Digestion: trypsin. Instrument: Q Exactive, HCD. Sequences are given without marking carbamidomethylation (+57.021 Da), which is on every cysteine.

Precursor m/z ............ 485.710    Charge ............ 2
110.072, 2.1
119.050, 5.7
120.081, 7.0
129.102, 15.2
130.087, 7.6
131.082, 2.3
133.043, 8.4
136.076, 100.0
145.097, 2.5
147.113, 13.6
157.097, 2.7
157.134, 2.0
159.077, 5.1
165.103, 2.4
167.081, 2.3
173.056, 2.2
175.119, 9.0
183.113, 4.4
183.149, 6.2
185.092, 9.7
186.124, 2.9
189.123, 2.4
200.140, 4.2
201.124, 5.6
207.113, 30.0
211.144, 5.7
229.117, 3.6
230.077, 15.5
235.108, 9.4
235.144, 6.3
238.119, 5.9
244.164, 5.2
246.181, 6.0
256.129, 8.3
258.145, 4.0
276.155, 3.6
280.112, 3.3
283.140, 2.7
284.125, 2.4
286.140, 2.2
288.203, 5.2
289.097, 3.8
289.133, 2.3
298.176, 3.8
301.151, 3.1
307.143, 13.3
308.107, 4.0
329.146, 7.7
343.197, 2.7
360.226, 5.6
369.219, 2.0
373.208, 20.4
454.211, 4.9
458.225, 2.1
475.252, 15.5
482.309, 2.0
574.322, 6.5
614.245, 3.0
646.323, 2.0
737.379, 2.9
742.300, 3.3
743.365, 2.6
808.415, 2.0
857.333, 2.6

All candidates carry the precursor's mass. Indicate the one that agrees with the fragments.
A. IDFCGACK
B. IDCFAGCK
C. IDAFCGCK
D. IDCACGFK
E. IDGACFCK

E = IDGACFCK. Number of matched b and y ions: 5 for A, 5 for B, 5 for C, 4 for D and 8 for E.

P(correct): 99%
Explained peaks:
m/z 120.081: imm. F
m/z 129.102: y1-H2O
m/z 130.087: y1-NH3
m/z 133.043: imm. C(cam)
m/z 147.113: y1
m/z 201.124: a2
m/z 229.117: b2
m/z 258.145: a3
m/z 286.140: b3
m/z 289.133: y2-H2O
m/z 307.143: y2
m/z 454.211: y3
m/z 614.245: y4
m/z 742.300: y6
m/z 857.333: y7